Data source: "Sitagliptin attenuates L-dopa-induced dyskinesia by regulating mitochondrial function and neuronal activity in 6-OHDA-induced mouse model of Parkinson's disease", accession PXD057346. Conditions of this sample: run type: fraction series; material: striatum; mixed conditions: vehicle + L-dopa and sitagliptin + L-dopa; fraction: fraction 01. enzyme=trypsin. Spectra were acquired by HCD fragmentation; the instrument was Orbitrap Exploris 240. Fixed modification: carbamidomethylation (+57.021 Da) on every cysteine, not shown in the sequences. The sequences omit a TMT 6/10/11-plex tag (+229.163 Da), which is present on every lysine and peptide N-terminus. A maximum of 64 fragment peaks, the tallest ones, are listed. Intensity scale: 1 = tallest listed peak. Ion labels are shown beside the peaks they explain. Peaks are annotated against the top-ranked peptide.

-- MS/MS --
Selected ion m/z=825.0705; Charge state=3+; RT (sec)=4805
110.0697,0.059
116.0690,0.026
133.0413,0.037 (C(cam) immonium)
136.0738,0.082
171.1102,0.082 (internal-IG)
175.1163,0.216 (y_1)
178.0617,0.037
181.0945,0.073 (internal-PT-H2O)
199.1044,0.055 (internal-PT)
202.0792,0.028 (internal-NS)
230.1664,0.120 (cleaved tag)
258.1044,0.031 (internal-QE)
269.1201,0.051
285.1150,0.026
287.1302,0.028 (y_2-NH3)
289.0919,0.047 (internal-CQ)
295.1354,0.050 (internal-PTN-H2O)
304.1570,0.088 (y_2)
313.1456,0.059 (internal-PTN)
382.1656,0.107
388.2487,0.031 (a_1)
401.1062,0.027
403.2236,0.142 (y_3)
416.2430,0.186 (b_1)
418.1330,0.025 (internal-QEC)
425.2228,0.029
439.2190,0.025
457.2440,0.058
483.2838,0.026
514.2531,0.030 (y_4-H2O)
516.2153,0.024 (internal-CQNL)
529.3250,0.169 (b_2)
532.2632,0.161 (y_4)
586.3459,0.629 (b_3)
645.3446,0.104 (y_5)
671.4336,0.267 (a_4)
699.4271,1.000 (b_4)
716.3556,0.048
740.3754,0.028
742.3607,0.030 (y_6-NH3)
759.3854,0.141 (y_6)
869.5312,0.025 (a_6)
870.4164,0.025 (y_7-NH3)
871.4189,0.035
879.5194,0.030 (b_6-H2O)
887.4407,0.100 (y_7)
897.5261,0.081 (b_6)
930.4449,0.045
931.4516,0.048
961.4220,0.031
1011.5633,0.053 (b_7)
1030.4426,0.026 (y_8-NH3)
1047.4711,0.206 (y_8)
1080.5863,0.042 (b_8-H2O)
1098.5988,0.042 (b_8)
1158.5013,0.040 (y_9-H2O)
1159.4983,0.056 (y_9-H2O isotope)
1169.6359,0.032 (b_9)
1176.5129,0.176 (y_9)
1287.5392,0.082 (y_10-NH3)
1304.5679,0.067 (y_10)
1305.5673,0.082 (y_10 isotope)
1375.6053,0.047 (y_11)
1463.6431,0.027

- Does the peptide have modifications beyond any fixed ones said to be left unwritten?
  Modifications to report: none.

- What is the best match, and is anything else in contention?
  WIGLPTNSAQECQNLEVER
Confidence: 0.99

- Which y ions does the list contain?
  y1, y2, y3, y4, y5, y6, y7, y8, y9, y10 and y11.

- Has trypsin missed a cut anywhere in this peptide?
  Missed sites: 0.

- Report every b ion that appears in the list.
  b1, b2, b3, b4, b6, b7, b8 and b9.